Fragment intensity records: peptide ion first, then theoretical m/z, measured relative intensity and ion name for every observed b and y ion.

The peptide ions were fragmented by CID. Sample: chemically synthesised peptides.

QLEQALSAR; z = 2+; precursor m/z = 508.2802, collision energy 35
175.119 8 y1
242.150 13 b2
246.156 32 y2
259.158 1 y5^2
323.188 6 y6^2
333.188 191 y3
371.193 12 b3
387.709 6 y7^2
444.251 2 y8^2
446.272 78 y4
499.251 999 b4
517.309 68 y5
570.288 5 b5
645.368 34 y6
683.372 11 b6
770.404 4 b7
774.410 47 y7
841.441 1 b8
887.495 2 y8

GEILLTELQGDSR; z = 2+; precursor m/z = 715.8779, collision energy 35
262.151 256 y2
300.155 150 b3
338.175 6 y6^2
377.178 78 y3
413.239 188 b4
434.199 601 y4
453.220 10 y8^2
509.762 13 y9^2
526.324 336 b5
562.258 516 y5
566.304 53 y10^2
622.846 115 y11^2
627.371 218 b6
675.342 467 y6
687.367 4 y12^2
756.414 240 b7
804.385 414 y7
869.498 473 b8
905.432 999 y8
997.556 574 b9
1018.516 409 y9
1054.578 111 b10
1131.600 149 y10
1169.605 153 b11
1244.684 7 y11
1256.637 48 b12

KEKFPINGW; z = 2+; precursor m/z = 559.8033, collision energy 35
205.097 478 y1
258.145 156 b2
262.119 439 y2
267.158 2 b4^2
372.226 51 b6^2
376.162 110 y3
386.240 292 b3
431.235 12 y7^2
457.758 179 b8^2
489.246 35 y4
495.756 67 y8^2
533.308 708 b4
586.298 680 y5
630.361 64 b5
733.367 257 y6
743.445 999 b6
857.488 139 b7
861.462 208 y7
914.509 305 b8
990.504 363 y8

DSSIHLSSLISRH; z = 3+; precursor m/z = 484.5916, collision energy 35
156.077 152 y1
200.109 20 y3^2
203.066 51 b2
256.651 141 y4^2
290.098 13 b3
312.178 46 y2
313.193 53 y5^2
327.166 13 b6^2
356.709 59 y6^2
370.682 38 b7^2
399.210 617 y3
400.225 168 y7^2
403.182 14 b4
414.198 24 b8^2
456.767 324 y8^2
470.740 135 b9^2
512.294 472 y4
525.296 234 y9^2
527.282 32 b10^2
540.241 48 b5
570.798 29 b11^2
581.838 262 y10^2
625.354 999 y11^2
625.378 999 y5
648.849 290 b12^2
653.325 30 b6
668.870 59 y12^2
712.410 49 y6
740.357 35 b7
799.442 46 y7
827.389 69 b8
912.526 24 y8
940.473 99 b9
1053.557 5 b10
1140.589 1 b11

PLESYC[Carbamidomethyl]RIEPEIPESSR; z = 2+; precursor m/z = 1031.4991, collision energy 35
340.187 19 b3
349.183 113 y3
427.219 16 b4
478.226 6 y4
510.253 9 b8^2
522.254 5 y9^2
575.278 271 y5
590.282 12 b5
623.300 8 b10^2
656.846 34 y11^2
687.822 5 b11^2
688.362 449 y6
736.862 33 y12^2
744.364 7 b12^2
750.313 10 b6
792.890 12 b13^2
817.405 8 y7
818.393 39 y13^2
857.411 9 b14^2
861.909 607 y14^2
900.927 22 b15^2
906.414 106 b7
914.458 999 y8
926.431 42 y15^2
944.443 17 b16^2
1019.498 41 b8
1043.500 48 y9
1148.541 658 b9
1156.584 86 y10
1245.593 9 b10
1374.636 364 b11
1472.716 19 y12
1487.720 256 b12
1584.773 4 b13
1635.780 2 y13
1713.815 102 b14
1800.847 5 b15
1851.854 1 y15
1887.879 10 b16

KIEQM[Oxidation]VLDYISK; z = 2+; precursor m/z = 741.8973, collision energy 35
234.145 162 y2
242.186 27 b2
347.229 114 y3
371.229 93 b3
373.199 19 b6^2
419.239 15 y7^2
429.741 29 b7^2
487.255 36 b8^2
492.757 32 y8^2
499.287 29 b4
510.292 966 y4
568.786 25 b9^2
621.308 29 y10^2
625.319 269 y5
625.328 269 b10^2
646.323 94 b5
668.844 60 b11^2
677.850 162 y11^2
745.391 22 b6
837.472 166 y7
858.475 144 b7
973.502 999 b8
984.507 152 y8
1112.566 172 y9
1136.566 272 b9
1241.608 425 y10
1249.650 497 b10
1336.682 183 b11
1354.692 245 y11

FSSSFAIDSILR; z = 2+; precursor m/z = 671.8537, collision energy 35
235.108 88 b2
288.203 119 y2
322.140 17 b3
394.237 8 y7^2
401.287 88 y3
409.172 41 b4
467.771 22 y8^2
488.319 280 y4
511.287 25 y9^2
554.803 91 y10^2
556.240 163 b5
598.320 31 y11^2
603.346 770 y5
627.277 121 b6
716.430 669 y6
740.361 142 b7
787.467 999 y7
855.388 116 b8
934.536 339 y8
942.420 33 b9
1021.568 173 y9
1055.504 37 b10
1108.600 320 y10
1168.589 45 b11
1195.632 29 y11

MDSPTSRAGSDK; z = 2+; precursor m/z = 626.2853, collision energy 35
247.075 10 b2
262.140 4 y2
317.169 1 y6^2
334.107 8 b3
349.172 4 y3
360.685 1 y7^2
388.174 2 b7^2
406.193 9 y4
411.209 9 y8^2
431.159 1 b4
459.736 78 y9^2
477.230 13 y5
495.719 1 b10^2
503.252 999 y10^2
532.207 2 b5
553.233 3 b11^2
560.765 24 y11^2
619.239 2 b6
633.331 3 y6
720.363 12 y7
775.340 11 b7
821.411 16 y8
846.377 9 b8
903.399 6 b9
918.464 41 y9
990.431 9 b10
1005.496 15 y10
1105.458 41 b11
1120.523 8 y11

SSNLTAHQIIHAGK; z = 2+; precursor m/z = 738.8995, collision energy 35
275.171 292 y3
289.114 93 b3
356.175 19 b7^2
402.198 136 b4
412.230 566 y4
420.204 39 b8^2
452.262 129 y8^2
503.246 126 b5
525.314 467 y5
533.288 28 b10^2
538.304 247 y10^2
574.283 150 b6
594.846 187 y11^2
601.817 668 b11^2
637.336 848 b12^2
638.398 422 y6
651.867 424 y12^2
665.847 990 b13^2
695.383 214 y13^2
711.342 443 b7
766.457 403 y7
839.401 349 b8
903.516 873 y8
952.485 560 b9
974.553 614 y9
1065.569 999 b10
1075.601 696 y10
1188.685 53 y11
1202.628 474 b11
1273.665 189 b12
1302.728 36 y12
1330.686 28 b13

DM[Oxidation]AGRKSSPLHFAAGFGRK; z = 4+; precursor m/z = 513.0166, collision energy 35
147.113 8 y1
236.138 3 y7^3
254.156 20 y4^2
254.790 2 b7^3
263.070 59 b2
274.118 7 b5^2
282.666 35 y5^2
285.161 12 y8^3
303.214 5 y2
316.152 12 b9^3
318.185 63 y6^2
330.847 10 y9^3
334.107 25 b3
338.166 39 b6^2
353.703 30 y7^2
353.847 30 b10^3
360.235 49 y3
381.682 42 b7^2
391.128 15 b4
399.533 161 b11^3
400.893 91 y11^3
425.198 29 b8^2
427.238 174 y8^2
429.903 25 y12^3
448.556 437 b12^3
458.914 63 y13^3
472.235 471 b13^3
473.724 77 b9^2
495.914 355 b14^3
501.612 235 y14^3
507.304 260 y4
530.266 68 b10^2
547.229 33 b5
552.309 41 y10^2
553.646 104 y15^3
563.944 90 b16^3
564.325 356 y5
572.653 202 y16^3
582.951 32 b17^3
596.332 999 y17^3
598.796 641 b11^2
600.835 235 y11^2
635.362 449 y6
644.352 143 y12^2
645.344 164 y18^3
672.330 63 b12^2
675.324 63 b6
687.867 87 y13^2
706.399 203 y7
707.848 113 b13^2
743.367 41 b14^2
751.915 15 y14^2
762.356 10 b7
771.878 29 b15^2
829.966 7 y15^2
849.388 9 b8
853.468 45 y8
858.476 3 y16^2
873.923 1 b17^2
946.441 1 b9
967.513 2 y18^2
990.527 3 y9
1059.525 1 b10
1103.611 1 y10
1196.584 1 b11

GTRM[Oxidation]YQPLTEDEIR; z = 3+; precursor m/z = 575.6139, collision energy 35
175.119 22 y1
209.126 2 y3^2
231.610 9 b4^2
266.640 2 y4^2
288.203 139 y2
313.142 38 b5^2
315.178 15 b3
331.161 11 y5^2
377.171 570 b6^2
381.685 78 y6^2
417.246 65 y3
425.697 127 b7^2
438.227 9 y7^2
462.213 33 b4
482.239 845 b8^2
486.753 822 y8^2
532.763 467 b9^2
550.783 36 y9^2
597.285 116 b10^2
625.276 44 b5
632.314 10 y10^2
654.798 48 b11^2
661.315 310 y5
705.832 28 y11^2
719.319 100 b12^2
753.335 699 b6
762.363 999 y6
775.861 69 b13^2
783.883 25 y12^2
834.406 3 y13^2
850.388 3 b7
875.447 69 y7
963.472 41 b8
972.500 634 y8
1064.519 4 b9
1193.562 1 b10
1263.622 1 y10

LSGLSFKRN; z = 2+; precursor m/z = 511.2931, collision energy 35
201.123 49 b2
258.145 106 b3
289.162 73 y2
326.182 66 y5^2
367.216 18 b7^2
371.229 53 b4
382.724 57 y6^2
411.235 490 y7^2
417.257 99 y3
445.266 275 b8^2
454.751 999 y8^2
458.261 30 b5
564.325 171 y4
605.329 19 b6
651.357 496 y5
733.424 21 b7
764.441 39 y6
821.463 128 y7
889.525 24 b8
908.495 32 y8

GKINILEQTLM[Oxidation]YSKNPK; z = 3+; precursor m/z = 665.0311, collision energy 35
186.124 1 b2
207.129 8 b4^2
244.166 45 y2
263.671 2 b5^2
287.171 2 y5^2
299.208 37 b3
320.213 3 b6^2
358.208 41 y3
384.734 7 b7^2
413.251 25 b4
442.221 33 y7^2
486.303 31 y4
498.763 34 y8^2
499.287 17 b9^2
526.335 61 b5
549.287 39 y9^2
555.830 21 b10^2
573.336 155 y5
613.316 44 y10^2
629.347 22 b11^2
639.419 58 b6
677.837 26 y11^2
734.379 301 y12^2
736.399 83 y6
754.395 13 b13^2
768.461 26 b7
790.921 148 y13^2
818.442 27 b14^2
847.943 597 y14^2
875.464 84 b15^2
883.434 113 y7
896.520 32 b8
904.485 999 y15^2
923.990 10 b16^2
968.532 4 y16^2
996.518 23 y8
997.568 49 b9
1097.566 11 y9
1110.652 19 b10
1225.625 9 y10
1257.687 4 b11
1354.667 4 y11
1420.750 4 b12
1467.751 2 y12
1507.782 4 b13

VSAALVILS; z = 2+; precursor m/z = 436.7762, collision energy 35
187.108 174 b2
219.134 536 y2
258.145 41 b3
329.182 55 b4
332.218 999 y3
431.286 214 y4
442.266 52 b5
541.334 960 b6
615.408 181 y6
654.419 92 b7
686.445 23 y7
767.503 115 b8
773.477 20 y8